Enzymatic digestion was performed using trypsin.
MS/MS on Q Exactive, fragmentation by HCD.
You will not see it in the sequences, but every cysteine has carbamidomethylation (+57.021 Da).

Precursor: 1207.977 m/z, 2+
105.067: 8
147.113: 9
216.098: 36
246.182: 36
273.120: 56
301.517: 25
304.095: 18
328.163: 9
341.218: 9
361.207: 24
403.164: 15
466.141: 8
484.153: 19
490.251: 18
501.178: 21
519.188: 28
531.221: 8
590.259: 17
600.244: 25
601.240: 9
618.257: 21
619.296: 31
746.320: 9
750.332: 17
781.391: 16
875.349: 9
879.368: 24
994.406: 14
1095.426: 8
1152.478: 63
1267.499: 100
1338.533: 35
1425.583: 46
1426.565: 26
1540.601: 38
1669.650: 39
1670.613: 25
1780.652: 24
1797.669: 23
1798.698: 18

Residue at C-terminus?
K, that is, lysine.

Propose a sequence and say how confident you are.
#1 SQGMDVQEDSAN[+0.9840]GTDEMEEDVK, probability 99%

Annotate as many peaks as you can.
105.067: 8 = ?
147.113: 9 = y1+
216.098: 36 = b2+
246.182: 36 = y2+
273.120: 56 = b3+
301.517: 25 = ?
304.095: 18 = internal-GMD
328.163: 9 = ?
341.218: 9 = ?
361.207: 24 = y3+
403.164: 15 = internal-GMDV
466.141: 8 = ?
484.153: 19 = ?
490.251: 18 = y4+
501.178: 21 = b5-H2O+
519.188: 28 = b5+
531.221: 8 = ?
590.259: 17 = a6+
600.244: 25 = b6-H2O+
601.240: 9 = b6-NH3+
618.257: 21 = b6+
619.296: 31 = y5+
746.320: 9 = b7+
750.332: 17 = y6+
781.391: 16 = ?
875.349: 9 = b8+
879.368: 24 = y7+
994.406: 14 = y8+
1095.426: 8 = ?
1152.478: 63 = y10+
1267.499: 100 = y11+
1338.533: 35 = y12+
1425.583: 46 = y13+
1426.565: 26 = ?
1540.601: 38 = y14+
1669.650: 39 = y15+
1670.613: 25 = ?
1780.652: 24 = y16-NH3+
1797.669: 23 = ?
1798.698: 18 = ?

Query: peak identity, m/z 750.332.
Peak at m/z 750.332, assigned y6+: the last 6 residues (MEEDVK), charge 1+.

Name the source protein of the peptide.
Pre-rRNA-processing protein TSR1 homolog (SMG6, A0A8V1ANL1, Gallus gallus), residues 322 to 343.

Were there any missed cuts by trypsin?
Zero missed sites.